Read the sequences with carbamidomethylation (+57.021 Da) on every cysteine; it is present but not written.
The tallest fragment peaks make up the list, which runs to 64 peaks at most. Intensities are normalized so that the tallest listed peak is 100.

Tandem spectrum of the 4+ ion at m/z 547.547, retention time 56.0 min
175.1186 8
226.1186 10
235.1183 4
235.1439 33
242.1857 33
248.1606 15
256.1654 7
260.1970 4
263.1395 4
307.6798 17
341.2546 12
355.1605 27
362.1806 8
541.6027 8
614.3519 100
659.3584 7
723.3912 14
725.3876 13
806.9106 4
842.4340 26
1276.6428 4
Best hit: LKVYAGAAHPHTAQQPQELK
Confidence: 90%
Other possibilities: none
Mods: none
Explained intensity: 86%
Bonds covered: 8 of 19
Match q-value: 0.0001
Protein: Large ribosomal subunit protein uL13 (rplM, Q88N97)
Order not fixed by the main ion series: L1-K2, G6-A13, P16-E18, L19-K20
Labelled peaks: int QP 226.1186, int HP 235.1183, int VY-CO 235.1439, b2 242.1857, y2 260.1970, int VY 263.1395, y5 2+ 307.6798, b3 341.2546, int PQE 355.1605, y5 614.3519, b13 2+ 659.3584, b14 2+ 723.3912, y6-NH3 725.3876, y15 2+ 806.9106, y16 2+ 842.4340

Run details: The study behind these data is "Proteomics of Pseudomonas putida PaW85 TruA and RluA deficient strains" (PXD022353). organism=Pseudomonas putida KT2440. Conditions of this sample: strain: PaW85 (KT2440 isogenic); material: whole cells; genotype: wild type; medium: M9 glucose + casamino acids; time: mid-log phase. Digestion enzyme: trypsin. Spectra from LTQ Orbitrap XL.